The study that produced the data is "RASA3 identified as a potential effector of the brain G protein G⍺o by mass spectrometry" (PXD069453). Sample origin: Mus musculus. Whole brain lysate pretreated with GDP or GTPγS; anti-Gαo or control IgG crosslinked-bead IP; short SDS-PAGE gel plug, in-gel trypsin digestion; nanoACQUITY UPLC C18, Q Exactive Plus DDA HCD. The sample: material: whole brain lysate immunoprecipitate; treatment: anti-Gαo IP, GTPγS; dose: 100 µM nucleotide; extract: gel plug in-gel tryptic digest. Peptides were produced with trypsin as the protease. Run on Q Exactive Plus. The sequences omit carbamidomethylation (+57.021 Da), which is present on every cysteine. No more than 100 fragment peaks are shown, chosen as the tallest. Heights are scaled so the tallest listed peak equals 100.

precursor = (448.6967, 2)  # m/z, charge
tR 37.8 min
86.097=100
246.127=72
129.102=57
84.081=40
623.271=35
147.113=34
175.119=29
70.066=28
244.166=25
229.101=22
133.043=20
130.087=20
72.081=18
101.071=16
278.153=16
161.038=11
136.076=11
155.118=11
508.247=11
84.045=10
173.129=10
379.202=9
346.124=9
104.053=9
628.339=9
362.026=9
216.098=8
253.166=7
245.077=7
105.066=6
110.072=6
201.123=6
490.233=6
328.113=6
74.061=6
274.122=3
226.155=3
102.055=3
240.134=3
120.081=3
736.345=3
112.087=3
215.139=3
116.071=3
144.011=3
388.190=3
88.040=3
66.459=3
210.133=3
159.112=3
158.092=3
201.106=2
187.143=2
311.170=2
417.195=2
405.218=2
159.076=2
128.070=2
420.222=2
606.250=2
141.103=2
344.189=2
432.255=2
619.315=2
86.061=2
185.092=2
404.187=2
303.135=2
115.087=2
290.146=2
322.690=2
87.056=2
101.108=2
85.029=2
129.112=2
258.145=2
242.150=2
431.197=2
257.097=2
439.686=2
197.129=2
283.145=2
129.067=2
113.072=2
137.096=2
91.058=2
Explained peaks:
- immonium T, 74.061
- immonium E-H2O, 84.045
- immonium K-NH3, 84.081
- immonium L/I, 86.097
- immonium D, 88.040
- immonium K, 101.108
- immonium E, 102.055
- immonium M, 104.053
- y1-H2O, 129.102
- y1-NH3, 130.087
- a1, 133.043
- y1, 147.113
- internal DE, 245.077
- a2, 246.127
- b2, 274.122
- y2, 278.153
- y5-H2O²⁺, 303.135
- internal DET-H2O, 328.113
- internal DET, 346.124
- y3, 379.202
- p-H2O²⁺, 439.686
- y4-H2O, 490.233
- y4, 508.247
- y5-NH3, 606.250
- y5, 623.271
Suggested sequence: CIDETMK
Chance of being right: 99%
Not ruled out: none
Modified residues: only the fixed ones; Monoisotopic mass: 895.3779 Da; Precursor error: +1.0 ppm; Explained intensity: 60%; Backbone bonds with an ion: 5 of 6; Source protein: Ras GTPase-activating protein 3 (Rasa3, Q60790); Location: 379-385; Taxon: Mus musculus; Order taken from the database: C1-I2